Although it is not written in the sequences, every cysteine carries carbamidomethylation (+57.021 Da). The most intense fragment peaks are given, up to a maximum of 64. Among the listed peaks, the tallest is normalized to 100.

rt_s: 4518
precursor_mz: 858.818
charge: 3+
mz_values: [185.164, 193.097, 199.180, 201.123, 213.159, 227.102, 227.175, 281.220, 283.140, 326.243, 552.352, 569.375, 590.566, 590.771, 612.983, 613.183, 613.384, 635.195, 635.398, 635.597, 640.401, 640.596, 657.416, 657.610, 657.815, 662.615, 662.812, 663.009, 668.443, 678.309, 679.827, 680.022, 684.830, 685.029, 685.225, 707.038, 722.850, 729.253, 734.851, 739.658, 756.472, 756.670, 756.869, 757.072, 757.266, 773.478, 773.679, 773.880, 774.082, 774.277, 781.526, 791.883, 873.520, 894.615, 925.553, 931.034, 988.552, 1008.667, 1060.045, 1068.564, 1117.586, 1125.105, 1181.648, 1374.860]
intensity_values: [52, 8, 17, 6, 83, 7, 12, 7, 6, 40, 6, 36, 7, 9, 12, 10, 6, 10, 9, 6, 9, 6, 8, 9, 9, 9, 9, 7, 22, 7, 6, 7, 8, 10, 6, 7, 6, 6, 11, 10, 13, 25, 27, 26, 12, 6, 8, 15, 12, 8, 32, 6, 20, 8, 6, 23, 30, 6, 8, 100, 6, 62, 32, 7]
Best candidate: VLLLCDDNTRPTPANIIVPAILR, confident, 99%
Modified residues: only the fixed ones; Formula: C114H196N32O33S; Intensity explained: 58%; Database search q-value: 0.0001; Protein's organism: Moorella thermoacetica; Precursor neutral mass: 2573.432 Da; Order not fixed by the main ion series: V1-L2, N8-N15, P19-R23
Ions assigned:
569.375	y(5)
668.443	y(6)
781.526	y(7)
894.615	y(8)
873.520	y(16) 2+
931.034	y(17) 2+
988.552	y(18) 2+
1068.564	y(19) 2+
1125.105	y(20) 2+
1181.648	y(21) 2+
213.159	b(2)
326.243	b(3)
552.352	y(5)-NH3
1060.045	y(19)-NH3 2+
185.164	a(2)
199.180	internal LL-CO
227.175	internal LL
283.140	internal PAN

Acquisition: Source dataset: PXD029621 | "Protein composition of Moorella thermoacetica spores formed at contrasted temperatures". Sample origin: Moorella thermoacetica ATCC 39073. Sample conditions: strain: ATCC 39073; material: spores; treatment: sporulation at 55 °C; medium: meat liver agar; extract: total spore protein extract. Peptides were produced with trypsin as the protease. Fragment spectra were generated by HCD and measured on Exactive Plus.